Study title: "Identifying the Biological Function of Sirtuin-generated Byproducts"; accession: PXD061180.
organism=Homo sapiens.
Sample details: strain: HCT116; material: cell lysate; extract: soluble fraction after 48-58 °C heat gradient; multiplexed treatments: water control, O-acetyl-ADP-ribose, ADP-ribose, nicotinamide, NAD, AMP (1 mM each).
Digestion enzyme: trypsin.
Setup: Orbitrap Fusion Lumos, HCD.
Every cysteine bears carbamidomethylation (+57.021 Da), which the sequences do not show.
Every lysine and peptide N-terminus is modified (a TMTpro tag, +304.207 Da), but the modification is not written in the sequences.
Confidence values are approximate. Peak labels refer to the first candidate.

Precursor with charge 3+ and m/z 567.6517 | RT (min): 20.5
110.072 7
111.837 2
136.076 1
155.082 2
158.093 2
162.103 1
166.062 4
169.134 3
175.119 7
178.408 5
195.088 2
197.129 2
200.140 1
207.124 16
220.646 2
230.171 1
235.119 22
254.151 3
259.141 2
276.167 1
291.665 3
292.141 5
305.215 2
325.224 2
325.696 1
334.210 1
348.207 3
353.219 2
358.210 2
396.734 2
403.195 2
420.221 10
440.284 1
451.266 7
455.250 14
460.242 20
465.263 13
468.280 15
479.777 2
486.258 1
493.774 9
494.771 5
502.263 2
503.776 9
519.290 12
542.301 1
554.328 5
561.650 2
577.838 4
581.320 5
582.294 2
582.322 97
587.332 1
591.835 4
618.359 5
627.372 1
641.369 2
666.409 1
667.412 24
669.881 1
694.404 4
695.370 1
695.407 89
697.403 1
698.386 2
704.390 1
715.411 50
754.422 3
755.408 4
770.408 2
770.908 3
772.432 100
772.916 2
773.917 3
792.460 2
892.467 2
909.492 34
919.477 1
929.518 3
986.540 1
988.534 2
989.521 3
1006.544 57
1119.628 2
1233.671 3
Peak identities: 772.432 -> y8, 582.322 -> b2, 695.407 -> b3, 1006.544 -> y10, 715.411 -> y7, 909.492 -> y9, 667.412 -> a3, 235.119 -> internal PH, 207.124 -> internal PH-CO, 468.280 -> b1, 455.250 -> y9^2+, 465.263 -> b5^2+, 519.290 -> y5, 420.221 -> y4, 493.774 -> b6^2+, 503.776 -> y10^2+, 175.119 -> y1, 110.072 -> immonium H, 618.359 -> y6, 494.771 -> y10-H2O^2+, 554.328 -> a2, 292.141 -> internal PHG, 755.408 -> y8-NH3, 591.835 -> b8^2+, 754.422 -> y8-H2O, 254.151 -> internal GPV, 348.207 -> internal IPH, 929.518 -> b5, 1233.671 -> y12, 169.134 -> internal PV-CO, 989.521 -> y10-NH3, 561.650 -> prec-H2O^3+, 502.263 -> y5-NH3, 195.088 -> internal HG, 1119.628 -> y11, 892.467 -> y9-NH3, 641.369 -> b9^2+, 698.386 -> y7-NH3, 305.215 -> intact tag, 197.129 -> internal PV, 988.534 -> y10-H2O, 403.195 -> y4-NH3, 792.460 -> b4, 155.082 -> internal GP, 358.210 -> y7^2+, 158.093 -> y1-NH3, 259.141 -> y2-NH3, 353.219 -> internal GPVV, 440.284 -> a1, 136.076 -> immonium Y, 697.403 -> y7-H2O, 704.390 -> b11-H2O^2+, 986.540 -> b6, 587.332 -> internal PHGPVV, 669.881 -> b10^2+, 276.167 -> y2, 542.301 -> b7^2+
Proposed peptides: {"YNIPHGPVVGSTR": "almost certain, 99%"}
Calculated monoisotopic mass: 1699.9330 Da
Backbone bonds with an ion: 12 of 12
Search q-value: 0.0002
Protein: Emerin (EMD, P50402)
Observed mass: 1699.933 Da